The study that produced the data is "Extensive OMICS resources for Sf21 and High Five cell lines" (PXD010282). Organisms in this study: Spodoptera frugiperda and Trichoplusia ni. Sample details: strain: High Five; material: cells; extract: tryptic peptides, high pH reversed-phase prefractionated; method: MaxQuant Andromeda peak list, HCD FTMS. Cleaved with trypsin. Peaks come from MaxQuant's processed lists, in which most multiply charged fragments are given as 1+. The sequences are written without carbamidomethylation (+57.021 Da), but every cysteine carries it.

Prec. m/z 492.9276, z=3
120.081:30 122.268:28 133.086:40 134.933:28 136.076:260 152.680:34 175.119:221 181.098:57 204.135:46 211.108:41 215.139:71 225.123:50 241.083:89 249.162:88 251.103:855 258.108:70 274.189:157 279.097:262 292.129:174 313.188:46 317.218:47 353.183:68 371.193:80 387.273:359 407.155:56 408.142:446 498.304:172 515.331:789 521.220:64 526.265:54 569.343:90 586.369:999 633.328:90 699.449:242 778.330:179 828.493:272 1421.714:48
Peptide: DYELQELAQIVR 0.99
Elemental formula: C65H105N17O22; Error: -0.7 ppm; Bonds covered: 10 of 11
Peak annotations: 175.12 (y1); 274.19 (y2); 387.27 (y3); 515.33 (y4); 586.37 (y5); 699.45 (y6); 828.49 (y7); 279.10 (b2); 408.14 (b3); 521.22 (b4); 778.33 (b6); 498.30 (y4-17); 569.34 (y5-17); 251.10 (a2); 258.11 (internal QE); 313.19 (internal LAQ); 353.18 (internal ELQ-18); 371.19 (internal ELQ); 136.08 (Imm-Y)